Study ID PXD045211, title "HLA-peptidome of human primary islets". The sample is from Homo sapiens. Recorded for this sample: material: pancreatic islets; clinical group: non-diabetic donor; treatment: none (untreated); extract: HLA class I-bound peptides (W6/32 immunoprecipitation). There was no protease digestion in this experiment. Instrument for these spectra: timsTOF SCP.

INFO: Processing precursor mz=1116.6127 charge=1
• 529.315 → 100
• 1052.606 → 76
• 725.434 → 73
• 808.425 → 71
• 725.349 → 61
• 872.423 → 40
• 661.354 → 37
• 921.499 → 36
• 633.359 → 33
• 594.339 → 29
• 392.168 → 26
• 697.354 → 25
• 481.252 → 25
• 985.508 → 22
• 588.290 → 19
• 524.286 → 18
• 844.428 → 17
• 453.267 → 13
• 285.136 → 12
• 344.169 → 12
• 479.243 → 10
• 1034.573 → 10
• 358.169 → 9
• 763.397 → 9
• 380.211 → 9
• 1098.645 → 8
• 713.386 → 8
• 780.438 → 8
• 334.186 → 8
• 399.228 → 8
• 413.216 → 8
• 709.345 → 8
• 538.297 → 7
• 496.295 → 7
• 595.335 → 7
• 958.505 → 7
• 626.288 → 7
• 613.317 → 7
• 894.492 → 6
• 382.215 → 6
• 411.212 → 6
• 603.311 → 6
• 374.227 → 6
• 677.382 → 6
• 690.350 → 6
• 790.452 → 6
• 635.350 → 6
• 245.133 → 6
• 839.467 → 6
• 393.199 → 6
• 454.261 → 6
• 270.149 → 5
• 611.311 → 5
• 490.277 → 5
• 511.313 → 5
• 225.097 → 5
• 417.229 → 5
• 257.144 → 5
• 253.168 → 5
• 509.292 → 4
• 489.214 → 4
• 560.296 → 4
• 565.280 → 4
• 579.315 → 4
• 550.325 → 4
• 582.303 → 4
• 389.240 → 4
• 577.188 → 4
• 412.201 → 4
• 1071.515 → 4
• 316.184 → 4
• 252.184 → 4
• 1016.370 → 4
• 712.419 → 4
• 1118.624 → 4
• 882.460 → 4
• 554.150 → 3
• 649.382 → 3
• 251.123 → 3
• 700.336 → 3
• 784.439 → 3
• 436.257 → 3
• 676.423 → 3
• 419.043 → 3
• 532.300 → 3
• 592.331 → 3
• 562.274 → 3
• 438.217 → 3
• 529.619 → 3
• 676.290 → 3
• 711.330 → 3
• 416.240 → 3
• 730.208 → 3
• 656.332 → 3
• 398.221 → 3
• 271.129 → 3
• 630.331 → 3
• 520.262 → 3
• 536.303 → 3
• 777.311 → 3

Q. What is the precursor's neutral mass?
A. Taking the proton mass 1.00728 off the m/z and then multiplying by 1 gives 1115.605 Da.

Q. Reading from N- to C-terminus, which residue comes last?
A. Leucine or isoleucine, i.e. L/I.

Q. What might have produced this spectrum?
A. MLM[+15.9949]PVHFLL
Confidence: fairly confident

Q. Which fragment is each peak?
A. 245.13 (b2) | 334.19 (int PVH) | 344.17 (int M[+15.9949]PV) | 392.17 (b3) | 398.22 (int HFL) | 481.25 (int PVHF) | 489.21 (b4) | 524.29 (b5-64) | 529.32 (y4) | 560.30 (a5) | 588.29 (b5) | 594.34 (int PVHFL) | 595.34 (int PVHFL 13C) | 661.35 (b6-64) | 697.35 (a6) | 725.35 (b6) | 725.43 (y6) | 808.43 (b7-64) | 844.43 (a7) | 872.42 (b7) | 921.50 (b8-64) | 985.51 (b8) | 1052.61 (precursor-64)

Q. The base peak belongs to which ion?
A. The m/z 529.315 peak is y4, meaning the last 4 residues (HFLL), charge 1+.

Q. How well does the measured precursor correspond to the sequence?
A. With a calculated m/z of 1116.5944, the error comes to +16.4 ppm.

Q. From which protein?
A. Urocortin-3 (UCN3, Q969E3), residues 1 to 9.

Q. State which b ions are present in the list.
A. b2, b3, b4, b5, b6, b7 and b8.